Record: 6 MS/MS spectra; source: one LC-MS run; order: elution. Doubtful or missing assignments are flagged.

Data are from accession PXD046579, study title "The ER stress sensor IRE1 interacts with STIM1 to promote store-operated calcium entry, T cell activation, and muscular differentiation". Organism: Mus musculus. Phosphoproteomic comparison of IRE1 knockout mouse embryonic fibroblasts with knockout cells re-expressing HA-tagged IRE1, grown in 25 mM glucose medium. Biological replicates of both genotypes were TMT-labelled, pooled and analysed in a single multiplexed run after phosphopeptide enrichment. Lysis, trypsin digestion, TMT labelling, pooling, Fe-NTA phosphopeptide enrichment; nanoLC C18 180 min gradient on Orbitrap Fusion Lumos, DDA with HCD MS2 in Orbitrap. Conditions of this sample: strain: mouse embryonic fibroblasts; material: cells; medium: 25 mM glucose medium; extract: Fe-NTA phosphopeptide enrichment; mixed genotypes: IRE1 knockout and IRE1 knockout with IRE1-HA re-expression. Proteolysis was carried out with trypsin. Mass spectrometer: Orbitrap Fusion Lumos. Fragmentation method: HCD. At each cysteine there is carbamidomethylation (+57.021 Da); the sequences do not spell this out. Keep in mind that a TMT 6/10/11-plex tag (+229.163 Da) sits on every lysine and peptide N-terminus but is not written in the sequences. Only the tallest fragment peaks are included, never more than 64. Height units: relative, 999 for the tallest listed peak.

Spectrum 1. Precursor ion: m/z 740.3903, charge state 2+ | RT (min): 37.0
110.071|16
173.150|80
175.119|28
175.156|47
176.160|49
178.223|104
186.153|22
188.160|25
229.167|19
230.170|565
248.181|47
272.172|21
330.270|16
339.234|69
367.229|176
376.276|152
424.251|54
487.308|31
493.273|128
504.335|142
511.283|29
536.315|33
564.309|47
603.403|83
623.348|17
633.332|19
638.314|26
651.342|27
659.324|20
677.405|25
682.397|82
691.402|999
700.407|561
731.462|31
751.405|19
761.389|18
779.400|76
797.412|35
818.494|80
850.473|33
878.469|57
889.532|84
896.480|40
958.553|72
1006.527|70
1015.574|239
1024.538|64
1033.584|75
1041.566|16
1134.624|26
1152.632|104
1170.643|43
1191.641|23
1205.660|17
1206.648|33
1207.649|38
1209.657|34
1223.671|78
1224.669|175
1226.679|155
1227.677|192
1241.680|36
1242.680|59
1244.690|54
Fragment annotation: 110.071: immonium H, 230.170: whole tag, 339.234: a1, 367.229: b1, 376.276: y1, 424.251: b2, 487.308: y2-NH3, 493.273: b3-H3PO4, 504.335: y2, 564.309: b4-H3PO4, 603.403: y3, 651.342: b5-H3PO4, 691.402: precursor-H3PO4++, 731.462: y4, 779.400: b6-H3PO4, 818.494: y5, 878.469: b7-H3PO4, 889.532: y6, 958.553: y7-H3PO4, 1006.527: b8-H3PO4, 1015.574: y8-H3PO4
Proposed sequence: HGS[Phospho]ASQVQK
Confidence: almost certain, 98%

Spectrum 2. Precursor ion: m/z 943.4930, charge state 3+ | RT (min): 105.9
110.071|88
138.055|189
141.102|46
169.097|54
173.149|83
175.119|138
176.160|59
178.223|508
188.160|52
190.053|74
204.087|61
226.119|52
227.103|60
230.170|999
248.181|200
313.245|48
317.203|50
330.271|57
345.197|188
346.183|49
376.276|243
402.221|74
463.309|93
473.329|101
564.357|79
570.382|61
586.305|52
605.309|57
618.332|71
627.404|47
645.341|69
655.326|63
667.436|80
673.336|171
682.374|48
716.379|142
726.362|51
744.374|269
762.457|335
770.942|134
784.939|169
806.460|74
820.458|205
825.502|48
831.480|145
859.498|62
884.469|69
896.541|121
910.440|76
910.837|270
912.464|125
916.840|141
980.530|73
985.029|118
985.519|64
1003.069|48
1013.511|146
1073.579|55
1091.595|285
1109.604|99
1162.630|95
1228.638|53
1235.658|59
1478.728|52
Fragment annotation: 141.102: internal AP-CO, 169.097: internal AP, 230.170: whole tag, 317.203: a1, 345.197: b1, 376.276: y1, 402.221: b2, 463.309: y2, 564.357: y3, 586.305: b4, 627.404: internal PTKA, 645.341: a5, 655.326: b5-H2O, 673.336: b5, 716.379: a6, 726.362: b6-H2O, 744.374: b6, 762.457: y5, 784.939: b12++, 820.458: b13++, 825.502: internal PATPTK, 831.480: y6-H3PO4, 859.498: y12-H3PO4++, 884.469: a8, 910.837: precursor-H3PO4+++, 912.464: b8, 985.029: b16-H3PO4++, 985.519: y14-H2O++, 1013.511: b9, 1091.595: y8-H3PO4, 1162.630: y9-H3PO4
Proposed sequence: DGPSSAPATPTKAPYS[Phospho]PTTSK
Confidence: almost certain, 99%

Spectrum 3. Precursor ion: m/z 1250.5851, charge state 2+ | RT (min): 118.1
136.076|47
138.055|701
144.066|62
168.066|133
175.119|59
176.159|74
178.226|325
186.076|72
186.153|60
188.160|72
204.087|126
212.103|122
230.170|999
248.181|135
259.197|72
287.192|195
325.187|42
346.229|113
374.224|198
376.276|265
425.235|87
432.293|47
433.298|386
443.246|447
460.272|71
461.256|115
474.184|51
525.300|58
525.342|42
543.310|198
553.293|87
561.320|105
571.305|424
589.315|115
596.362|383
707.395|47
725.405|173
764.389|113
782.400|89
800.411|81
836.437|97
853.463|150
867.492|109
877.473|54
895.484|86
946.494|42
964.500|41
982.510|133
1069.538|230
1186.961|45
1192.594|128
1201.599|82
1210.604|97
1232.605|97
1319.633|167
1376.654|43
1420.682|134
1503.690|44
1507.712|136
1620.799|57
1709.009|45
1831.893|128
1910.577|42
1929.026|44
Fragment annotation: 136.076: immonium Y, 212.103: internal PN, 230.170: whole tag, 259.197: a1, 287.192: b1, 325.187: internal PNL, 346.229: a2, 374.224: b2, 376.276: y1, 433.298: y2, 443.246: b3-H3PO4, 474.184: internal SEQE, 571.305: b4-H3PO4, 596.362: y3, 707.395: y4-H2O, 725.405: y4, 782.400: b6-H3PO4, 836.437: y5-NH3, 853.463: y5, 895.484: b7-H3PO4, 964.500: y6-H2O, 982.510: y6, 1069.538: y7, 1201.599: precursor-H3PO4++, 1232.605: y8, 1319.633: y9, 1420.682: y10, 1507.712: y11, 1620.799: y12, 1831.893: y14
Proposed sequence: GSS[Phospho]QPNLSTSYSEQEYGK
Confidence: highly likely, 95%

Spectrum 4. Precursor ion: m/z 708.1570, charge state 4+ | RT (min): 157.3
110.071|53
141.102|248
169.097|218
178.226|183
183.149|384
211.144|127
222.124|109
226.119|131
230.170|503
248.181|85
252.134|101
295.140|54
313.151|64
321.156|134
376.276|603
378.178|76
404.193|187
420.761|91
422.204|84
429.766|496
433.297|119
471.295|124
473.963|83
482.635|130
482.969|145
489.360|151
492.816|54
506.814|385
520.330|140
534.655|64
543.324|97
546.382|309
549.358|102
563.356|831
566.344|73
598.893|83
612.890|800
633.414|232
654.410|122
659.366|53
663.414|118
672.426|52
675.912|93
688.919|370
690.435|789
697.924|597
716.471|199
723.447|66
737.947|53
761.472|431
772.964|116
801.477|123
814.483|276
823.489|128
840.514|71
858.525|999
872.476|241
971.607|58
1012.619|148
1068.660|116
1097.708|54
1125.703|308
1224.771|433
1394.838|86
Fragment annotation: 141.102: internal PA-CO, 169.097: internal PA, 183.149: internal PL-CO, 211.144: internal PL, 226.119: internal PQ, 230.170: whole tag, 313.151: internal PAGS, 376.276: y1, 420.761: y7-H2O++, 429.766: y7++, 471.295: b4++, 489.360: y2, 506.814: b5++, 546.382: y3, 563.356: b6++, 612.890: b7++, 633.414: y4, 654.410: b8-H2O++, 663.414: b8++, 672.426: y5-H2O, 690.435: y5, 697.924: b9-H3PO4++, 716.471: b2, 761.472: y6, 840.514: y7-H2O, 858.525: y7, 872.476: b12-H2O++, 971.607: y8, 1012.619: b5, 1068.660: y9, 1097.708: a6, 1125.703: b6, 1224.771: b7, 1394.838: b9-H3PO4
Proposed sequence: EKPQALVTS[Phospho]PATPLPAGSGIK
Confidence: highly likely, 90%
Lower-ranked matches: EKPQALVT[Phospho]SPATPLPAGSGIK (less likely, 5%)

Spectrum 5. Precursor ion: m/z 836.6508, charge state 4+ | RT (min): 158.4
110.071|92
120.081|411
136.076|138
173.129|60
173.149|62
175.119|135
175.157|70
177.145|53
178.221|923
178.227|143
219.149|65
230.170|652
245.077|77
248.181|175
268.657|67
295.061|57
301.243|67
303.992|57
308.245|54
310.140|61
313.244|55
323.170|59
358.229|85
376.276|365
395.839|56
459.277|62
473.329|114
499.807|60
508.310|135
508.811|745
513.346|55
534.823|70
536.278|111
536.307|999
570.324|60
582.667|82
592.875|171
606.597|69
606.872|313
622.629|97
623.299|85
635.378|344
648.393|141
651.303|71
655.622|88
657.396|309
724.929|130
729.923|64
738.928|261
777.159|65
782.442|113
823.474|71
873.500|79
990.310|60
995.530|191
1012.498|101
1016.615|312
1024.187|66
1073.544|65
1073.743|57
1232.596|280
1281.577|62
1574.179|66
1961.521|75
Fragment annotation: 120.081: immonium F, 136.076: immonium Y, 230.170: whole tag, 245.077: internal DE, 268.657: y2++, 301.243: a1, 376.276: y1, 499.807: b5-H2O++, 508.811: b5++, 536.307: y2, 606.872: b7++, 635.378: y3, 648.393: b8-H2O++, 657.396: b8++, 729.923: b9-H2O++, 738.928: b9++, 782.442: y4, 995.530: b14-H3PO4++, 1012.498: y6, 1016.615: b5, 1232.596: b18-H3PO4++, 1281.577: b18++
Proposed sequence: VSQKDPVTYVS[Phospho]ETDEDDDFVCK
Confidence: about even, 45%
Lower-ranked matches: VSQKDPVTYVSET[Phospho]DEDDDFVCK (less likely, 30%); VSQKDPVT[Phospho]YVSETDEDDDFVCK (less likely, 10%)

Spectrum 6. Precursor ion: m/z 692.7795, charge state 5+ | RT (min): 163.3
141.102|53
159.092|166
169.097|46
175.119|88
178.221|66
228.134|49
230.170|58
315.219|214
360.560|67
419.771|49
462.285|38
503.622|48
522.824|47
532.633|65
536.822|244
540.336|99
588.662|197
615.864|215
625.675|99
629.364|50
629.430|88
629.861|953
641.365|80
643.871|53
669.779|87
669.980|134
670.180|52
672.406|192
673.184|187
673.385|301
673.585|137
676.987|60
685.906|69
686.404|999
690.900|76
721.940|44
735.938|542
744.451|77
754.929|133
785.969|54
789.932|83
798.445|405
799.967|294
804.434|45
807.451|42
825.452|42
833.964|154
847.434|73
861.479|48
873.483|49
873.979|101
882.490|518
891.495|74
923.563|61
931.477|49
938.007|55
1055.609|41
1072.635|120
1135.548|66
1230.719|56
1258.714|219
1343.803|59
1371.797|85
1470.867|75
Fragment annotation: 141.102: internal PA-CO, 159.092: immonium W, 169.097: internal PA, 175.119: y1, 228.134: internal VQ, 230.170: whole tag, 315.219: y3++, 419.771: b5++, 462.285: y7-H3PO4++, 536.822: b7++, 540.336: y8-H3PO4++, 629.430: y3, 629.861: b8++, 641.365: y10-H3PO4++, 673.184: precursor-H3PO4^5, 673.385: precursor-H3PO4^5 isotope, 673.585: precursor-H3PO4^5 2nd isotope, 686.404: b9++, 690.900: y11-H3PO4++, 735.938: b10++, 754.929: y13-H3PO4++, 798.445: y14-H3PO4++, 799.967: b11++, 833.964: y15-H3PO4++, 847.434: y14++, 882.490: y16-H3PO4++, 923.563: y7-H3PO4, 931.477: y16++, 1055.609: b7-NH3, 1072.635: b7, 1230.719: a8, 1258.714: b8, 1343.803: a9, 1371.797: b9, 1470.867: b10
Proposed sequence: LIRPEYAWIVQPASGAVSDRPGAS[Phospho]PKR
Confidence: almost certain, 99%